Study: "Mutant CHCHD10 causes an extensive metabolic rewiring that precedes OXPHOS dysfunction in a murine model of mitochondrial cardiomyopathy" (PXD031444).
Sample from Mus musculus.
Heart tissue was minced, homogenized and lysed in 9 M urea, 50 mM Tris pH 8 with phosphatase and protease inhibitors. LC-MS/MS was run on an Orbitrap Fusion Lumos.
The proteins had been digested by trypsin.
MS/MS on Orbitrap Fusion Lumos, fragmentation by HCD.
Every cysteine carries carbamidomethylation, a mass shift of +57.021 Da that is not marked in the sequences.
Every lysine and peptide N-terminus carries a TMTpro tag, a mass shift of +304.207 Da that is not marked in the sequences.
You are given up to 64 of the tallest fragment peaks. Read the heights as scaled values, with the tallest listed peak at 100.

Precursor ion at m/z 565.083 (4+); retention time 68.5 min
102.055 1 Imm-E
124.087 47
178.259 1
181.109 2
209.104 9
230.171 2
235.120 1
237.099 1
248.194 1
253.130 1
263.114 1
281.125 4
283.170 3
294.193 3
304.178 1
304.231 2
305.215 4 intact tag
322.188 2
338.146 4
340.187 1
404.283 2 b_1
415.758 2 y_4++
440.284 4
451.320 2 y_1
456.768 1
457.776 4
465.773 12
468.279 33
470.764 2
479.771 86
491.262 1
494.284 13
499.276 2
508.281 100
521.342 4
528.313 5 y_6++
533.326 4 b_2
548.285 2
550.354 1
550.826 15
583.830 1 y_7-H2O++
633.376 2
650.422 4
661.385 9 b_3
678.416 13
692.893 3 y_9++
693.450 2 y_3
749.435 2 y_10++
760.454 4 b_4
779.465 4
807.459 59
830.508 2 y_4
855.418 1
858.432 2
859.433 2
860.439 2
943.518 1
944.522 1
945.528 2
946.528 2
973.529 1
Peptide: VEQVLSLEPQHELK, highly likely
Calculated mass: 2256.2975 Da
Matched intensity: 9%
Bond coverage: 9 of 13
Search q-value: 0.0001
Source protein: Vesicle-associated membrane protein-associated protein B (Vapb, Q9QY76)
Protein positions: 4-17
Organism: Mus musculus
Neutral mass: 2256.303 Da
Order taken from the database: S6-E8, P9-Q10, E12-L13